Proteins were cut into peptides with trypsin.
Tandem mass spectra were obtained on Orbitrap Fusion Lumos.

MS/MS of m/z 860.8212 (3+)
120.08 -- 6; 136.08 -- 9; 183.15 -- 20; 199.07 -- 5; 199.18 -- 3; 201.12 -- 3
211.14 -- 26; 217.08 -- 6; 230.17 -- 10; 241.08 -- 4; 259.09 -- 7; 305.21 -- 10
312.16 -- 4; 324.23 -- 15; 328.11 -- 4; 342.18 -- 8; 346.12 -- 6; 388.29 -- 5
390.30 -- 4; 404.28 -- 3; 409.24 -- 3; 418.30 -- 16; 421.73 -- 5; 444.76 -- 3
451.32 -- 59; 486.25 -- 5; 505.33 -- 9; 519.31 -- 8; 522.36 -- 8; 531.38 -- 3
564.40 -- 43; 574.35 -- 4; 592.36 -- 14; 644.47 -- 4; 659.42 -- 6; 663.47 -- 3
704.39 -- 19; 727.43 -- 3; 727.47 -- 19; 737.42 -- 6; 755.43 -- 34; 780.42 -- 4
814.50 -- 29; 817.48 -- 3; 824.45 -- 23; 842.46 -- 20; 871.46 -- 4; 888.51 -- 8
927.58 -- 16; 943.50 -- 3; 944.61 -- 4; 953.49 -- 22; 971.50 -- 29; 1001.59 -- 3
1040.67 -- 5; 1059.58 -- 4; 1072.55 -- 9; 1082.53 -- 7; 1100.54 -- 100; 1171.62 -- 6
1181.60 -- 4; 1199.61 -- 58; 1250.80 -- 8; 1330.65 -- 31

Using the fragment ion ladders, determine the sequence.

With m/z 860.8212 and charge 3+, the precursor has a neutral mass of 2579.442 Da.

Here is the y series, read from the C-terminus and starting from water plus a proton (19.018):
y1 451.32: +432.30 = K(+304.21)
y2 564.40: +113.08 = L/I
y3 727.47: +163.07 = Y
y4 814.50: +87.03 = S
y5 927.58: +113.08 = L/I
y6 1040.67: +113.09 = L/I
y8 1250.80: +210.13 = a gap that could be L/I + P
Last y ion to MH+: 1329.65 = a gap (residues unknown)

The b series goes from the N-terminus, and its starting value is a proton (1.007):
b1 418.30: +417.29 = L/I with the terminal +304.21
b2 505.33: +87.03 = S
b3 592.36: +87.03 = S
b4 755.43: +163.07 = Y
b5 842.46: +87.03 = S
b6 971.50: +129.04 = E
b7 1100.54: +129.04 = E
b8 1199.61: +99.07 = V
b9 1330.65: +131.04 = M

So far the sequence reads [TMTpro]-LSSYSEEVM{210.13}LLSYLK[TMTpro], with masses in place of the unread parts. Each L may be isoleucine.

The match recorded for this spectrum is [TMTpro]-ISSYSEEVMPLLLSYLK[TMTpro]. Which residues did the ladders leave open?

210.13: PL, 210.137 by calculation
Whole peptide: calculated 2579.442 Da, measured 2579.442.

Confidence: 99%
Fragment annotation: 136.08 is imm Y, 183.15 is internal-PL-CO, 199.07 is internal-SE-H2O, 201.12 is internal-LS, 211.14 is internal-PL, 217.08 is internal-SE, 241.08 is internal-EE-H2O, 259.09 is internal-EE, 305.21 is whole tag, 324.23 is internal-PLL, 328.11 is internal-SEE-H2O, 342.18 is internal-MPL, 346.12 is internal-SEE, 390.30 is a1+, 418.30 is b1+, 451.32 is y1+, 505.33 is b2+, 564.40 is y2+, 574.35 is b3-H2O+, 592.36 is b3+, 727.43 is a4+, 727.47 is y3+, 737.42 is b4-H2O+, 755.43 is b4+, 814.50 is y4+, 824.45 is b5-H2O+, 842.46 is b5+, 927.58 is y5+, 943.50 is a6+, 953.49 is b6-H2O+, 971.50 is b6+, 1040.67 is y6+, 1072.55 is a7+, 1082.53 is b7-H2O+, 1100.54 is b7+, 1171.62 is a8+, 1181.60 is b8-H2O+, 1199.61 is b8+, 1250.80 is y8+, 1330.65 is b9+